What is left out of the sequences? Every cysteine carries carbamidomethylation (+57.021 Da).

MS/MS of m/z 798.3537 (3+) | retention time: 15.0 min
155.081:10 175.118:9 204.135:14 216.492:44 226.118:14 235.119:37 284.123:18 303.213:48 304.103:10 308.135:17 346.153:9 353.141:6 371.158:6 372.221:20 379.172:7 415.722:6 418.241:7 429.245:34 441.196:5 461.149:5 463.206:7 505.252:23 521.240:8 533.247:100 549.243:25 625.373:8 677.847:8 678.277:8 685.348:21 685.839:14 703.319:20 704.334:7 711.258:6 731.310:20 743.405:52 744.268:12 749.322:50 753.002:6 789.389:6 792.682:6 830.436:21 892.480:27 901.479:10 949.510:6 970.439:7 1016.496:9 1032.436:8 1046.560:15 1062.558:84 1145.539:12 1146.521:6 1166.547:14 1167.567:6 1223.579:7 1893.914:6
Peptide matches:
#1 HPEGQEAPGESEEDASPEVDKR (99%)
Mods: none; Elemental formula: C97H149N29O42; Theoretical neutral mass: 2392.0415 Da; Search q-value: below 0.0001; Protein: Secretogranin-1 (CHGB, P23389); Organism: Bos taurus; Neutral mass: 2392.039 Da; Order not fixed by the main ion series: H1-P2, E3-Q5, P8-E10, S11-E12, P17-V19
Interpreted peaks: {"175.12": "y1", "303.21": "y2", "418.24": "y3", "743.41": "y6", "830.44": "y7", "415.72": "y7^2+", "901.48": "y8", "1016.50": "y9", "1145.54": "y10", "235.12": "b2", "549.24": "b5", "678.28": "b6", "749.32": "b7", "1032.44": "b10", "346.15": "b3-H2O", "731.31": "b7-H2O", "792.68": "precursor-NH3^3+", "226.12": "internal-APG", "284.12": "internal-PEG", "371.16": "internal-PGES", "441.20": "internal-PEVD", "461.15": "internal-SEED"}

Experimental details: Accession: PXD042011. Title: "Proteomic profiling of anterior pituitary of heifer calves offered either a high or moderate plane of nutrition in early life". Species of origin: Bos taurus. The protease here was trypsin. Acquisition: HCD on Q Exactive HF.